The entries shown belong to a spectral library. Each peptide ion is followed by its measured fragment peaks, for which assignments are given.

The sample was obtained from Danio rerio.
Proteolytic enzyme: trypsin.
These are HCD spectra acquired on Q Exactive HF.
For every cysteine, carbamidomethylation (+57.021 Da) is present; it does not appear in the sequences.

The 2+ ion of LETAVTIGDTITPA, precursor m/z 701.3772
mz = 110.0725 | intensity = 2
mz = 120.0813 | intensity = 8
mz = 129.1028 | intensity = 3
mz = 136.0762 | intensity = 2
mz = 147.1130 | intensity = 2
mz = 171.1138 | intensity = 2 | ann = int(AV)
mz = 173.0929 | intensity = 2 | ann = int(TA)
mz = 175.1195 | intensity = 3
mz = 187.1081 | intensity = 100 | ann = y2
mz = 187.1397 | intensity = 2
mz = 199.1084 | intensity = 4 | ann = int(TP)
mz = 201.0875 | intensity = 2
mz = 201.1232 | intensity = 2 | ann = int(VT)
mz = 212.7527 | intensity = 8
mz = 215.1391 | intensity = 7 | ann = a2
mz = 243.1348 | intensity = 6 | ann = b2
mz = 272.1626 | intensity = 4 | ann = int(TAV)
mz = 274.1039 | intensity = 2 | ann = int(GDT)
mz = 288.1565 | intensity = 12 | ann = y3
mz = 301.4500 | intensity = 1
mz = 302.1349 | intensity = 1 | ann = int(ETA)
mz = 316.1883 | intensity = 2 | ann = a3
mz = 326.1740 | intensity = 2 | ann = b3-H2O
mz = 344.1833 | intensity = 4 | ann = b3
mz = 355.1982 | intensity = 2
mz = 369.1767 | intensity = 2
mz = 373.2096 | intensity = 1 | ann = int(TAVT)
mz = 385.2449 | intensity = 1 | ann = int(AVTI)
mz = 387.1870 | intensity = 3 | ann = int(TIGD)
mz = 397.2083 | intensity = 3 | ann = b4-H2O
mz = 401.2028 | intensity = 2 | ann = int(ETAV)
mz = 415.2193 | intensity = 4 | ann = b4
mz = 460.2421 | intensity = 2
mz = 468.2835 | intensity = 3
mz = 470.2231 | intensity = 5
mz = 480.2471 | intensity = 2
mz = 484.2401 | intensity = 2
mz = 486.2906 | intensity = 2 | ann = a5
mz = 488.2361 | intensity = 7
mz = 496.2804 | intensity = 2 | ann = b5-H2O
mz = 498.2594 | intensity = 2
mz = 514.2893 | intensity = 4 | ann = b5
mz = 527.2504 | intensity = 1
mz = 565.3038 | intensity = 1
mz = 579.3022 | intensity = 2
mz = 583.3101 | intensity = 3
mz = 593.3338 | intensity = 2
mz = 597.3270 | intensity = 7 | ann = b6-H2O
mz = 601.3265 | intensity = 2
mz = 611.3431 | intensity = 5
mz = 615.3334 | intensity = 4 | ann = b6
mz = 666.3502 | intensity = 2
mz = 668.3204 | intensity = 2
mz = 668.8129 | intensity = 7
mz = 684.3638 | intensity = 2
mz = 692.3963 | intensity = 3
mz = 710.4161 | intensity = 5 | ann = b7-H2O
mz = 865.4078 | intensity = 1
mz = 882.4530 | intensity = 2 | ann = b9-H2O
mz = 965.4987 | intensity = 2
mz = 983.5079 | intensity = 4 | ann = b10-H2O
mz = 984.5297 | intensity = 1
mz = 1001.5104 | intensity = 2 | ann = b10
mz = 1053.4838 | intensity = 2
Conf.: almost certain

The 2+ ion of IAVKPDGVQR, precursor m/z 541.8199
mz = 110.0718 | intensity = 8
mz = 112.1127 | intensity = 5
mz = 117.0662 | intensity = 10
mz = 120.0812 | intensity = 7
mz = 129.1028 | intensity = 83
mz = 130.0865 | intensity = 6
mz = 132.0813 | intensity = 5
mz = 135.3295 | intensity = 12
mz = 135.3426 | intensity = 9
mz = 143.1182 | intensity = 11
mz = 147.1130 | intensity = 11
mz = 155.0820 | intensity = 6
mz = 157.1336 | intensity = 15 | ann = a2
mz = 158.0927 | intensity = 6 | ann = y1-NH3
mz = 159.0918 | intensity = 17
mz = 159.1133 | intensity = 13
mz = 171.1130 | intensity = 5
mz = 175.1195 | intensity = 60 | ann = y1
mz = 182.0923 | intensity = 5
mz = 184.0723 | intensity = 5
mz = 185.1290 | intensity = 26 | ann = b2
mz = 187.1079 | intensity = 7
mz = 201.1238 | intensity = 11
mz = 210.0258 | intensity = 7
mz = 213.0461 | intensity = 10
mz = 216.1138 | intensity = 6
mz = 225.1237 | intensity = 5
mz = 226.1196 | intensity = 7
mz = 228.1712 | intensity = 17
mz = 239.1760 | intensity = 6
mz = 240.1709 | intensity = 13
mz = 242.1498 | intensity = 6
mz = 257.1620 | intensity = 17
mz = 268.1663 | intensity = 59
mz = 274.1875 | intensity = 6
mz = 301.4339 | intensity = 6
mz = 348.1895 | intensity = 9
mz = 367.2369 | intensity = 16
mz = 373.2083 | intensity = 6
mz = 400.2265 | intensity = 17 | ann = y7 2+
mz = 402.2485 | intensity = 5 | ann = y3
mz = 422.7576 | intensity = 6
mz = 449.7598 | intensity = 7 | ann = y8 2+
mz = 459.2703 | intensity = 21 | ann = y4
mz = 485.2777 | intensity = 9 | ann = y9 2+
mz = 498.3051 | intensity = 6
mz = 499.3188 | intensity = 6
mz = 507.2950 | intensity = 8
mz = 524.3256 | intensity = 26
mz = 532.2812 | intensity = 23
mz = 536.7938 | intensity = 5
mz = 574.2994 | intensity = 6 | ann = y5
mz = 587.3165 | intensity = 5
mz = 608.3608 | intensity = 5
mz = 671.3486 | intensity = 100 | ann = y6
mz = 682.3536 | intensity = 20
mz = 686.8484 | intensity = 8
mz = 781.4244 | intensity = 8 | ann = y7-H2O
mz = 799.4405 | intensity = 19 | ann = y7
mz = 819.3448 | intensity = 6
mz = 830.4432 | intensity = 14
mz = 882.4720 | intensity = 8
mz = 898.5176 | intensity = 13 | ann = y8
mz = 904.4542 | intensity = 10
Conf.: highly likely